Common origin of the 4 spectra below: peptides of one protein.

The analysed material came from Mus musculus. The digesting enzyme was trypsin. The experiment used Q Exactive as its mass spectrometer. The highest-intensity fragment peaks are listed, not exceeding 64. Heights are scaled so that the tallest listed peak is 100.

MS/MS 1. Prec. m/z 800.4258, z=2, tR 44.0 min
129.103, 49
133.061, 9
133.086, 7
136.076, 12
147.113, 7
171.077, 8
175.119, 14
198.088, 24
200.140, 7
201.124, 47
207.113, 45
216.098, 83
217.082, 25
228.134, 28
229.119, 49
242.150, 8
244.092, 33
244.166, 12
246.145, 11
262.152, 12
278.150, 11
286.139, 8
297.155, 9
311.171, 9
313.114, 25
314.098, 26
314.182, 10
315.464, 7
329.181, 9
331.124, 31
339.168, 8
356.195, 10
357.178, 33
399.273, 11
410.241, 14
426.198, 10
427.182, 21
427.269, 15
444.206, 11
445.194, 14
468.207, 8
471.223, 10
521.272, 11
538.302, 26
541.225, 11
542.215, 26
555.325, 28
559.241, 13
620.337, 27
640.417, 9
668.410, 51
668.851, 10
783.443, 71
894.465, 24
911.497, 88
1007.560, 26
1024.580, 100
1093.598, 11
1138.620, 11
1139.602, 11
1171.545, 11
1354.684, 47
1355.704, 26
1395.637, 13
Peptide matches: {"KANLQIDQINTDLN": "99%"}
Matched peaks:
y(1) 133.061
y(2) 246.145
b(2) 200.140
b(3) 314.182
b(4) 427.269
b(5) 555.325
b(6) 668.410
b(7) 783.443
b(8) 911.497
b(9) 1024.580
b(10) 1138.620
b(11)^2 620.337
b(12) 1354.684
y(2)-H2O 228.134
y(2)-NH3 229.119
y(4)-H2O 444.206
y(4)-NH3 445.194
y(5)-NH3 559.241
b(3)-NH3 297.155
b(4)-NH3 410.241
b(5)-NH3 538.302
b(8)-NH3 894.465
b(9)-NH3 1007.560
b(12)-H2O^2 668.851
a(4) 399.273
a(6) 640.417
internal NT-H2O 198.088
internal NT 216.098
internal TD 217.082
internal LQ 242.150
internal DQ 244.092
internal INT-H2O 311.171
internal NTD-H2O 313.114
internal INT 329.181
internal NTD 331.124
internal NLQ 356.195
internal QID 357.178
internal DQIN 471.223

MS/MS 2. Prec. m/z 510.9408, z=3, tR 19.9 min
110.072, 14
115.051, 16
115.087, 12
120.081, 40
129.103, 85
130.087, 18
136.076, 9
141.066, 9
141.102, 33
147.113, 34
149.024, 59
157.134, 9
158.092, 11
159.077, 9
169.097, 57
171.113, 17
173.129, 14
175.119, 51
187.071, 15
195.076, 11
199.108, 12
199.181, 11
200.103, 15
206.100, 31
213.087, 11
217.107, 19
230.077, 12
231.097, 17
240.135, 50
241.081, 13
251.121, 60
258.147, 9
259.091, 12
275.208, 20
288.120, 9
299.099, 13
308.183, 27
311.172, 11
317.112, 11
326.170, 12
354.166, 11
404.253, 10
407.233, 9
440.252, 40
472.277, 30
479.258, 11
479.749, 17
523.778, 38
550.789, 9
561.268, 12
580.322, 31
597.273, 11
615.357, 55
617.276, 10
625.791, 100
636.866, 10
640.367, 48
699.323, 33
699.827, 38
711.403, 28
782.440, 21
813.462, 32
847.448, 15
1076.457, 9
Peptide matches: {"EEILAQAKEN[Deamidated]EKK": "90%"}
Matched peaks:
y(1) 147.113
y(2) 275.208
y(3) 404.253
y(7) 847.448
y(9)^2 523.778
y(10)^2 580.322
y(11)^2 636.866
b(2) 259.091
y(1)-H2O 129.103
y(1)-NH3 130.087
y(8)-H2O^2 479.258
y(8)-NH3^2 479.749
b(2)-H2O 241.081
b(3)-H2O 354.166
a(2) 231.097

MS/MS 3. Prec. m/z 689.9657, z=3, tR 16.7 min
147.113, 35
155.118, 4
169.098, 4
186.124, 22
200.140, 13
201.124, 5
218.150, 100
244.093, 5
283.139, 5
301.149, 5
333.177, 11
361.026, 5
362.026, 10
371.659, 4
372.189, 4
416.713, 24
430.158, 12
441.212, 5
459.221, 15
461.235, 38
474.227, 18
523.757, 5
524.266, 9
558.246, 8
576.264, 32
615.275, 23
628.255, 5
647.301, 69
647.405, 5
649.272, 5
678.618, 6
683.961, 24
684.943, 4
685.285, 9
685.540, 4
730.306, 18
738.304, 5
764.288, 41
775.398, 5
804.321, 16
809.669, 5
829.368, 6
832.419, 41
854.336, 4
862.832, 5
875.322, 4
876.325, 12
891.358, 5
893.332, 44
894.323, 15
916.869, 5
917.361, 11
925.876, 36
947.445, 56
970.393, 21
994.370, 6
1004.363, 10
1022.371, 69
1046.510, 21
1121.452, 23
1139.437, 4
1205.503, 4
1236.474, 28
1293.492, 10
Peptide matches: {"KGTGDCSDEEVDGKADGADAK": "99%"}
Matched peaks:
y(1) 147.113
y(2) 218.150
y(3) 333.177
y(5) 461.235
y(6) 576.264
y(7) 647.301
y(8) 775.398
y(9) 832.419
y(9)^2 416.713
y(10) 947.445
y(10)^2 474.227
y(11) 1046.510
y(11)^2 523.757
y(18)^2 891.358
y(19)^3 628.255
y(20)^2 970.393
b(2) 186.124
b(5) 459.221
b(8) 764.288
b(9) 893.332
b(10) 1022.371
b(11) 1121.452
b(12) 1236.474
b(13) 1293.492
b(16)^2 804.321
b(19)^2 925.876
y(2)-H2O 200.140
y(2)-NH3 201.124
y(6)-H2O 558.246
y(17)-NH3^2 854.336
b(2)-NH3 169.098
b(5)-H2O 441.212
b(9)-H2O 875.322
b(10)-H2O 1004.363
b(15)-NH3^2 738.304
b(19)-H2O^2 916.869
b(19)-NH3^2 917.361
prec-H2O^3 683.961
internal ADG 244.093
internal DGK 301.149
internal DGKA 372.189

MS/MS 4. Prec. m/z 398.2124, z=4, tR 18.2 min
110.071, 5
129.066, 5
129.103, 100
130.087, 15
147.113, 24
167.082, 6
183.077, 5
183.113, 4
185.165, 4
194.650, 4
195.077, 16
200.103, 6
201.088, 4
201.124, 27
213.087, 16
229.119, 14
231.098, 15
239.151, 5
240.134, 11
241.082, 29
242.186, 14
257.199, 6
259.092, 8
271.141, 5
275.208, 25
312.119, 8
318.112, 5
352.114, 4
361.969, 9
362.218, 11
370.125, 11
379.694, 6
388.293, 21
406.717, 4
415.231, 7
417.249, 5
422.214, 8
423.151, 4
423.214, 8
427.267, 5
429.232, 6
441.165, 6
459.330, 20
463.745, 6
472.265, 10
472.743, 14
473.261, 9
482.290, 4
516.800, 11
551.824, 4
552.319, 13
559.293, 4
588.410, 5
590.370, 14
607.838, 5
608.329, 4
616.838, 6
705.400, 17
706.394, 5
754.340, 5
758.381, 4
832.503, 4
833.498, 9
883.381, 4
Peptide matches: {"VEEEAAQKN[Deamidated]MALKK": "99%"}
Matched peaks:
y(1) 147.113
y(2) 275.208
y(3) 388.293
y(3)^2 194.650
y(4) 459.330
y(5) 590.370
y(6) 705.400
y(7) 833.498
y(7)^2 417.249
y(9)^2 516.800
y(10)^2 552.319
y(11)^2 616.838
b(2) 229.119
y(1)-H2O 129.103
y(1)-NH3 130.087
y(2)-H2O 257.199
y(11)-H2O^2 607.838
y(11)-NH3^2 608.329
a(2) 201.124
internal AAQ 271.141
internal N[Deamidated]MA 318.112

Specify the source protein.
Myosin-9 (Myh9, Q8VDD5).